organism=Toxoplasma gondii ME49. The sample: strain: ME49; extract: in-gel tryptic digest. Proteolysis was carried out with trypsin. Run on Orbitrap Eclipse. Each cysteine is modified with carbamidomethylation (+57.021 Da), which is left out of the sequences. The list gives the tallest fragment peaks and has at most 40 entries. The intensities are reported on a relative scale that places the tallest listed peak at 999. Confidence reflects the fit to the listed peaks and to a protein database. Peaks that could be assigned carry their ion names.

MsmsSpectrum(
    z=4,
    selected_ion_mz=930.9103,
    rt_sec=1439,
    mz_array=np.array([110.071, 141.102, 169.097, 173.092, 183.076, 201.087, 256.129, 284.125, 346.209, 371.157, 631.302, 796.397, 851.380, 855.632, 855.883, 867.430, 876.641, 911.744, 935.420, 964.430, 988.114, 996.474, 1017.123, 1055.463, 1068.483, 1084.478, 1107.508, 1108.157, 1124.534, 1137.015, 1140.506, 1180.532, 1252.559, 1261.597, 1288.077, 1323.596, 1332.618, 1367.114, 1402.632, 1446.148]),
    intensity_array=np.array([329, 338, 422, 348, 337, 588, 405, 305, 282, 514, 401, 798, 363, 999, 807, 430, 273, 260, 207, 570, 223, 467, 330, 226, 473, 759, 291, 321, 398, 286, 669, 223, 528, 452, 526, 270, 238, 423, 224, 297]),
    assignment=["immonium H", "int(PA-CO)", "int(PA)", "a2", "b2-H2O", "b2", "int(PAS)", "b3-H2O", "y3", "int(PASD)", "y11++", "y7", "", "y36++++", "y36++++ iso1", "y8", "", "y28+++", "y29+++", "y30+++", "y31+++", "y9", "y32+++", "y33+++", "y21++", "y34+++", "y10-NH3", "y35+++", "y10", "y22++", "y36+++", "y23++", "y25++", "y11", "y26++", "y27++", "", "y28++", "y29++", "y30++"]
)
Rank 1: EATPASDSASASAAGSSHSESESAAAAAHQEAPSHEAQK
Confidence: very high
Could also be: none
Modifications: none; Molecular formula: C148H230N48O65; Mass error: -1.3 ppm; Matched intensity: 95%; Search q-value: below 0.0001; From protein: Trichohyalin (TGME49_225200, S8EXC3); Location: 1233-1271; Measured neutral mass: 3719.612 Da